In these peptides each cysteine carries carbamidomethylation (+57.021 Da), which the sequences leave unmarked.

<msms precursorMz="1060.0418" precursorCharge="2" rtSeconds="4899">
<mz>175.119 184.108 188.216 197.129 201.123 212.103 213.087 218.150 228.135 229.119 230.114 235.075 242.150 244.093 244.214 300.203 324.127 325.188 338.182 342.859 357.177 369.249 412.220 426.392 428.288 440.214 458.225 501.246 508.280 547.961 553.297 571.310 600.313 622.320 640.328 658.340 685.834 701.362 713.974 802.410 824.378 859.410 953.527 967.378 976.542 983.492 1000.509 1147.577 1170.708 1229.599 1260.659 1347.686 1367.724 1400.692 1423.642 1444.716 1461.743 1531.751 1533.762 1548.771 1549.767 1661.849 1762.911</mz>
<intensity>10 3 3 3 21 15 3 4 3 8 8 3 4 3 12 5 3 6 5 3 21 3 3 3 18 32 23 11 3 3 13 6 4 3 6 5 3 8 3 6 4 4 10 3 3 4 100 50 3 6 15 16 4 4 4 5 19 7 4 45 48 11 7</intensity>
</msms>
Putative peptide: DIQTLSNSLFPTTTVYYR - 0.99
Elemental formula: C96H147N23O31
Calculated mass: 2118.0633 Da
Error: +2.7 ppm
Matched intensity: 80%
Protein match: Dolichyl-diphosphooligosaccharide--protein glycosyltransferase 48 kDa subunit (EHI_183010, C4LV77)
Location: 131-148
Organism: Entamoeba histolytica
Measured neutral mass: 2118.069 Da
Residues whose order the peaks leave open: D1-I2, P11-T12
Matched peaks: 175.119: y1 | 201.123: a2 | 212.103: QT-H2O internal | 229.119: b2 | 230.114: QT internal | 242.150: IQ internal | 338.182: y2 | 357.177: b3 | 440.214: b4-H2O | 458.225: b4 | 501.246: y3 | 553.297: b5-H2O | 571.310: b5 | 600.313: y4 | 622.320: y10-NH3^2+ | 640.328: b6-H2O | 658.340: b6 | 701.362: y5 | 802.410: y6 | 859.410: b8 | 983.492: y8-NH3 | 1000.509: y8 | 1147.577: y9 | 1260.659: y10 | 1347.686: y11 | 1400.692: b13-H2O | 1444.716: y12-NH3 | 1461.743: y12 | 1531.751: y13-NH3 | 1548.771: y13 | 1549.767: y13 M+1 | 1661.849: y14 | 1762.911: y15

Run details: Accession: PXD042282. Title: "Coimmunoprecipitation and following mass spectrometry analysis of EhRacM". Origin (species): Entamoeba histolytica HM-1:IMSS. Protein digestion was performed with trypsin. Measurements were performed with Orbitrap Fusion Lumos as the instrument.